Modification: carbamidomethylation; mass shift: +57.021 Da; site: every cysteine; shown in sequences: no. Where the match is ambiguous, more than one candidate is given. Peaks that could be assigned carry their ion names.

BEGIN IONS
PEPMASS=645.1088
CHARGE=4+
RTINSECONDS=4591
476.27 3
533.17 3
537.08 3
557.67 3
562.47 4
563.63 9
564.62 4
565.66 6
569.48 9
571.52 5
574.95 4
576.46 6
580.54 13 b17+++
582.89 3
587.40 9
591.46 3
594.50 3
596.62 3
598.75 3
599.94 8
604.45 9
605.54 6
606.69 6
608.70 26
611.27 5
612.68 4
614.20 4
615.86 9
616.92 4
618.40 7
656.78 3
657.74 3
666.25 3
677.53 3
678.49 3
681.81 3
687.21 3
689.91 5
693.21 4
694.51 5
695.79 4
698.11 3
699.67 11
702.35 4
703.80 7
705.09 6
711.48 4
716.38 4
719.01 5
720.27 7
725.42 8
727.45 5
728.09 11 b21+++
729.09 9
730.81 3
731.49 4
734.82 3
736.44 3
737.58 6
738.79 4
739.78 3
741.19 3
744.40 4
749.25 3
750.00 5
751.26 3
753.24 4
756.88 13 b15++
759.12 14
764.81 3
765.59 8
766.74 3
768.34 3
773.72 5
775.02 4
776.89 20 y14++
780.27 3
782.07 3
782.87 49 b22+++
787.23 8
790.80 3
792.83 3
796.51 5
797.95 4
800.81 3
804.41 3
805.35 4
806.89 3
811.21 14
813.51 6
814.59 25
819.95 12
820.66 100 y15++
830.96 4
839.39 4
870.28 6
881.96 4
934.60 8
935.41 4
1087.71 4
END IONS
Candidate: DAVPKKLDASKASSLNLEKVSYLT
ID confidence: almost certain, 99%
Formula: C114H193N29O38 | Precursor mass error: -0.0 ppm | Matched intensity: 29% | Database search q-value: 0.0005 | Protein match: Transaldolase (tal1, O42700) | Species: Schizosaccharomyces pombe | Neutral mass: 2576.406 Da | Residues the ladder does not order: D1-A9, K11-L15, N16-L17, E18-S21, L23-T24

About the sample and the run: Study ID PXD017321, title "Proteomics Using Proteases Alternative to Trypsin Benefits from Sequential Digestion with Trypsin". Organism: Schizosaccharomyces pombe OY26. Experimental condition: strain: oy26; material: whole cell lysate; extract: in-gel digest with AspN. The digestion used Asp-N. Run on LTQ Orbitrap Elite, fragmented with CID. Fragment masses are of low resolution, good to about 0.5 m/z.